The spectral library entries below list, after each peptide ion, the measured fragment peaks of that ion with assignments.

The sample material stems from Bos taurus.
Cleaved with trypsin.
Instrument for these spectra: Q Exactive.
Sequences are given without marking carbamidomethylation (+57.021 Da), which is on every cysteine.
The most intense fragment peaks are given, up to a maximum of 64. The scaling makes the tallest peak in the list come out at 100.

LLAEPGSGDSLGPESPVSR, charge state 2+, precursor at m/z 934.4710
(199.180,20) "a_2"
(200.048,31)
(227.174,41) "b_2"
(298.212,29) "b_3"
(414.161,25) "internal PGSGD"
(458.271,11) "y_4"
(545.301,17) "y_5"
(559.298,20)
(721.347,61) "y_15^2+"
(771.398,27) "y_7"
(828.417,78) "y_8"
(941.503,21) "y_9"
(1028.534,43) "y_10"
(1441.682,100) "y_15"
Confidence: 0.99